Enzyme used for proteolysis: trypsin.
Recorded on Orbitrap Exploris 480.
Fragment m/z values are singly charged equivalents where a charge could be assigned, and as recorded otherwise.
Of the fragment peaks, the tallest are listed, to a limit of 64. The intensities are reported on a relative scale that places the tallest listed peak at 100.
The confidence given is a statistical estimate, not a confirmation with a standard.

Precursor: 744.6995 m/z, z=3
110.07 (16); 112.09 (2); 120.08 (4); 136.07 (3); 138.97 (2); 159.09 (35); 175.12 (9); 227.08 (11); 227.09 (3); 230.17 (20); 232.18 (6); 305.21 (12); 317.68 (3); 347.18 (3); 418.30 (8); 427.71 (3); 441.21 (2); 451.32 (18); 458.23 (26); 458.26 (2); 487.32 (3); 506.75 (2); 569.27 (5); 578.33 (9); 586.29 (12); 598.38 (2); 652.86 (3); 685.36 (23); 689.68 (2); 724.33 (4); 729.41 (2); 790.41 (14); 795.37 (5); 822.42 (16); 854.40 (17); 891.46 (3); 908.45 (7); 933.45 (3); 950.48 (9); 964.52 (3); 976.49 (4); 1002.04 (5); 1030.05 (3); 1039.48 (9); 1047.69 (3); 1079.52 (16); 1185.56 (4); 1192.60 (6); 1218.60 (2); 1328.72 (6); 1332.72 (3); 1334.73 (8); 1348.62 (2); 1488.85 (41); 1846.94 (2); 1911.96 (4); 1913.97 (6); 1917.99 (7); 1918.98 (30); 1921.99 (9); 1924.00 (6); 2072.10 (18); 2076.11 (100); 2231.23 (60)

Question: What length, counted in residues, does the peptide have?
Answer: A total of 15 residues.

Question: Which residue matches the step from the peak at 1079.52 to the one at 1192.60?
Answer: The gap is 113.08, which matches leucine or isoleucine (L/I), residue mass 113.08.

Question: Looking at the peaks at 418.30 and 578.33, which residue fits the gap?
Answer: The two peaks differ by 160.03; this matches cysteine (C) with carbamidomethylation, residue mass 160.03.

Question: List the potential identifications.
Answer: [+304.2071]-LC[+57.0215]M[+15.9949]EWLEQHVQPGER (secure)

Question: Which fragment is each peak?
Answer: 175.12 is y1 | 458.23 is y4 | 586.29 is y5 | 685.36 is y6 | 822.42 is y7 | 950.48 is y8 | 1079.52 is y9 | 1192.60 is y10 | 418.30 is b1 | 578.33 is b2 | 854.40 is b4 | 441.21 is y4-17 | 569.27 is y5-17 | 933.45 is y8-17 | 790.41 is b4-64 | 976.49 is b5-64 | 110.07 is imm(H) | 112.09 is imm(R-17) | 159.09 is imm(W) | 305.21 is intact tag

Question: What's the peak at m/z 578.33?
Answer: m/z 578.33, ion b2, the first 2 residues (LC), charge 1+.

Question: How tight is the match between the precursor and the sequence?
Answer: The calculated m/z comes out at 744.7002, for an error of -1.0 ppm.

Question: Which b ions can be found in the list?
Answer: b1, b2 and b4.